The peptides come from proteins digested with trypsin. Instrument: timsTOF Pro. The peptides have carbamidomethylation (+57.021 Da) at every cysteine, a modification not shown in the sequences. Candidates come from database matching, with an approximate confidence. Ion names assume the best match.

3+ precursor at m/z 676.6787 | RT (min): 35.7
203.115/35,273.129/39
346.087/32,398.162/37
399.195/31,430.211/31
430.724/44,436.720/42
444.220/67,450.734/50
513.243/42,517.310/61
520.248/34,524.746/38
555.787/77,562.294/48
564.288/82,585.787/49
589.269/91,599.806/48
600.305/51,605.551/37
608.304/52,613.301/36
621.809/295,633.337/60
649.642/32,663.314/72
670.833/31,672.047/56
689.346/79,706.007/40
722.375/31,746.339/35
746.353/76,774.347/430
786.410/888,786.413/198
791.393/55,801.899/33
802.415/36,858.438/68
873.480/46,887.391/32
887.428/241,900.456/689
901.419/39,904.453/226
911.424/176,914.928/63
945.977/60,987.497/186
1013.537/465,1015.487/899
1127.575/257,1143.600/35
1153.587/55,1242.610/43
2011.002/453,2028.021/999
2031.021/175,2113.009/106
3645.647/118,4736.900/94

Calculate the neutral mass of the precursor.
Neutral mass: 2027.014 Da; formula: (m/z − 1.00728) × 3.

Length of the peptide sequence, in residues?
The peptide has 17 residues.

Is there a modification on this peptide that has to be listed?
No, nothing to report.

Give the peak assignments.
{"y4": 517.31, "y8": 900.46, "y8^2+": 450.73, "y9 +I": 1013.54, "y16^2+": 945.98, "b4": 589.27, "b6 +GQ": 774.35, "b7 +L": 887.43, "b7^2+": 444.22, "b8 +Q": 1015.49, "b11^2+ +IDP": 670.83, "y10-H2O^2+": 562.29, "b9-H2O^2+": 555.79, "b10-H2O^2+": 613.30, "a6": 746.35, "a8": 987.50, "p": 2028.02}

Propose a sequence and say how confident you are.
1. HWQHGQLQIDPGNQITR, probability 0.99

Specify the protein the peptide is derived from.
Uncharacterized protein (OXD698_LOCUS4389, A0A818KR39, Adineta steineri), residues 326 to 342; it is shared, with other genes numbering 5.

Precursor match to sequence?
Taking 676.6768 as the calculated m/z, the error equals +2.8 ppm.